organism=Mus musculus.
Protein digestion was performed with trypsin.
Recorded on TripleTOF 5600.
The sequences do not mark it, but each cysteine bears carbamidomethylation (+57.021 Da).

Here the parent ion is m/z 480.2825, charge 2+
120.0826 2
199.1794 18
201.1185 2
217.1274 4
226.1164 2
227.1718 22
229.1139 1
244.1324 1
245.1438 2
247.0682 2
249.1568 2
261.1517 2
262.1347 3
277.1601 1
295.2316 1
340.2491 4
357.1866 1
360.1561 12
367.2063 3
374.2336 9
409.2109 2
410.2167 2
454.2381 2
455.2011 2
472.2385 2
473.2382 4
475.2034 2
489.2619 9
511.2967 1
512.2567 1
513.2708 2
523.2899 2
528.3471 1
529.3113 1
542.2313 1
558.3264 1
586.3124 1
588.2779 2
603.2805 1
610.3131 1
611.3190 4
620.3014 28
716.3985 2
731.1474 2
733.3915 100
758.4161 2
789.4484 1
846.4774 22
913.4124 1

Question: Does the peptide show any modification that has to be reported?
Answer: Modifications to report: none.

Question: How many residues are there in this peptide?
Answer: Peptide length = 8 residues.

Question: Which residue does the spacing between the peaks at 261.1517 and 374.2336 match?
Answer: Between the peaks lies a gap of 113.0819, matching leucine or isoleucine (L/I), for which the residue mass is 113.0841.

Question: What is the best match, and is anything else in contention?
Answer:
1) ILLMDLNK | almost certain, 99%

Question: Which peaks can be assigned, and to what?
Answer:
y6 733.3915
y5 620.3014
b2 227.1718
y7 846.4774
a2 199.1794
int. LMD 360.1561
y3 374.2336
y4 489.2619
int. LLMD 473.2382
y6^2 367.2063
y2 261.1517
y4-17 472.2385
int. DL 229.1139
y2-17 244.1324
b5 586.3124
a5 558.3264
y5-17 603.2805

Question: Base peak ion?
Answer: mz=733.3915; ion=y6; description=the last 6 residues (LMDLNK), charge 1+

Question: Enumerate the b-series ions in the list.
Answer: b2 and b5.

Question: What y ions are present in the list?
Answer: y2, y3, y4, y5, y6 and y7.

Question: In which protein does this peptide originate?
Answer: Serum paraoxonase/arylesterase 1 (Pon1, P52430), residues 85 to 92.